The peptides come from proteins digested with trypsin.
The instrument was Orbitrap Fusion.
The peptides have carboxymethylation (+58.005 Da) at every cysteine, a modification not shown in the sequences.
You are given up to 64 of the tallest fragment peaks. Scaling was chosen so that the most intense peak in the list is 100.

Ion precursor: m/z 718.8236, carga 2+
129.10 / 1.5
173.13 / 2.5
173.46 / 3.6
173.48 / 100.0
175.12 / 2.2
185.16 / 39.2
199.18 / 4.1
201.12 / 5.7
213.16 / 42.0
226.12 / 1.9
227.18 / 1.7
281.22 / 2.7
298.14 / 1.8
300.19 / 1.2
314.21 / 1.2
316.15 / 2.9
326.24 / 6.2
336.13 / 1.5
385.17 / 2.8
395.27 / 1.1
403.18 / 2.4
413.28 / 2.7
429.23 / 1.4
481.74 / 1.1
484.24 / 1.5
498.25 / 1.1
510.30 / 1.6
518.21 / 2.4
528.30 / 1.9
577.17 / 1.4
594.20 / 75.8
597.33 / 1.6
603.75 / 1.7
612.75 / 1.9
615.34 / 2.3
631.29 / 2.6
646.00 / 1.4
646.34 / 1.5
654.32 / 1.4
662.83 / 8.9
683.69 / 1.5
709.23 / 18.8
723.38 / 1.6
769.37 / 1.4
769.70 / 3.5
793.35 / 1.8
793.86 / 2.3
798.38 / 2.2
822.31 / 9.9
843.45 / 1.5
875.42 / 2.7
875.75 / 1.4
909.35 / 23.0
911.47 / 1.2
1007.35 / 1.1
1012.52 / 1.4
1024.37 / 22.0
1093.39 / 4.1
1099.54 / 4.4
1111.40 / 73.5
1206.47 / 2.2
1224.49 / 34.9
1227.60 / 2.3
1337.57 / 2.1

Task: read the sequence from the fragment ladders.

Taking the precursor at m/z 718.8236 with its charge of 2+, we get a neutral mass of 1435.633 Da.

With water plus a proton (19.018) as the starting point, the y ladder from the C-terminus reads:
y1 175.12: +156.10 = R
y2 336.13: +161.01 = C(+58.01)
y4 594.20: +258.07 = a gap that could be C(+58.01) + P, or E + E
y5 709.23: +115.03 = D
y6 822.31: +113.08 = L/I
y7 909.35: +87.04 = S
y8 1024.37: +115.02 = D
y9 1111.40: +87.03 = S
y10 1224.49: +113.09 = L/I
y11 1337.57: +113.08 = L/I
MH+ minus the last y ion: 99.07 = V

b ladder, starting at 1.007 for a proton, read from the N-terminus:
b2 213.16: +212.15 = a gap that could be L/I + V
b3 326.24: +113.08 = L/I
b4 413.28: +87.04 = S
b5 528.30: +115.02 = D
b6 615.34: +87.04 = S
b8 843.45: +228.11 = a gap that could be D + L/I, or E + V, or M + P

From these steps alone: VLLSDSLD[gap 258.07]CR. Mass does not tell L from I, so L stands for either.

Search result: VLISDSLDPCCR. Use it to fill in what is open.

258.07: PC[Carboxymethyl], 258.067 by calculation
Peptide mass: 1435.632 Da (calculated).

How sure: 0.99
Assigned peaks: 173.13 [int IS-28], 175.12 [y1], 185.16 [a2], 199.18 [int LI-28], 201.12 [int IS], 213.16 [b2], 227.18 [int LI], 298.14 [int ISD-18], 314.21 [int LIS], 316.15 [int ISD], 326.24 [b3], 336.13 [y2], 395.27 [b4-18], 403.18 [int ISDS], 413.28 [b4], 429.23 [int LISD], 510.30 [b5-18], 528.30 [b5], 577.17 [y4-17], 594.20 [y4], 597.33 [b6-18], 603.75 [y10-18(2+)], 612.75 [y10(2+)], 615.34 [b6], 709.23 [y5], 822.31 [y6], 843.45 [b8], 909.35 [y7], 1007.35 [y8-17], 1024.37 [y8], 1093.39 [y9-18], 1111.40 [y9], 1206.47 [y10-18], 1224.49 [y10], 1337.57 [y11]